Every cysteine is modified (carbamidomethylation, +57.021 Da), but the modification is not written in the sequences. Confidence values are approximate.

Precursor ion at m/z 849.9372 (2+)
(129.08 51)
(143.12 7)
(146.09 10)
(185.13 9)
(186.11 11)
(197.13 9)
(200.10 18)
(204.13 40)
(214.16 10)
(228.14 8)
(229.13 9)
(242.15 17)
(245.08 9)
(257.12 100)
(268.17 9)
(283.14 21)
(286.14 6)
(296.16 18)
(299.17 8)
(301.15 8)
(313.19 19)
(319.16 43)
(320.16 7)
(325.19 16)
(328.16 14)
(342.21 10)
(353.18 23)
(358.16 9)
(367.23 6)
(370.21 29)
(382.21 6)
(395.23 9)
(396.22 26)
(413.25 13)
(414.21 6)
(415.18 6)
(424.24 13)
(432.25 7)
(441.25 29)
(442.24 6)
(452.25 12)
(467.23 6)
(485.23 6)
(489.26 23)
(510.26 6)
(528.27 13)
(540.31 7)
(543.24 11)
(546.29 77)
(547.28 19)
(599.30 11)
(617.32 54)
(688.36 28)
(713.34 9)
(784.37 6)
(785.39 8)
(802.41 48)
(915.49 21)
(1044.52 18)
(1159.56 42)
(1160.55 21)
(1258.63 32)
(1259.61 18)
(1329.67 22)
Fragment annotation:
y2+	204.13
y3+	319.16
y4+	432.25
y5+	489.26
y6+	546.29
y7+	617.32
y8+	688.36
y9+	802.41
y10+	915.49
y11+	1044.52
y12+	1159.56
y13+	1258.63
y14+	1329.67
b3+	257.12
b4+	370.21
b5+	441.25
b6+	540.31
b8+	784.37
y3-H2O+	301.15
y6-H2O+	528.27
y9-NH3+	785.39
b4-NH3+	353.18
a3+	229.13
a4+	342.21
a5+	413.25
internal LA	185.13
internal AQ	200.10
internal QL-CO	214.16
internal IN	228.14
internal QL	242.15
internal DE	245.08
internal AVD	286.14
internal INA	299.17
internal AQL	313.19
internal DEI	358.16
internal AVDE	415.18
Likeliest peptide: GAQLAVDEINAAGGIDGK
Certainty: 0.99
Theoretical neutral mass: 1697.8584 Da; Error: +0.8 ppm; Intensity explained: 70%; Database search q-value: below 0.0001; Source protein: Branched-chain amino acid ABC transporter, amino acid-binding protein (livJ, A0A0H2ZLW7); Residues: 63-80; Taxon: Streptococcus pneumoniae; Precursor neutral mass: 1697.860 Da

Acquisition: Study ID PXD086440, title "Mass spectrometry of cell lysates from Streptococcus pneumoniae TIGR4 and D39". Species in the dataset: Streptococcus pneumoniae TIGR4 and Streptococcus pneumoniae D39. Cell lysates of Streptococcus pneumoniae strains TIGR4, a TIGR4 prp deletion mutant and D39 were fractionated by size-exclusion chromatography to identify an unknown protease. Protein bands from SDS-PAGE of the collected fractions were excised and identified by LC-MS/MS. Experimental condition: strain: TIGR4; genotype: wild type; material: cell lysate; extract: size-exclusion fractions 4-5, >10 kDa, SDS-PAGE band. Digestion: trypsin. The mass spectrometer used for acquisition was Q Exactive HF.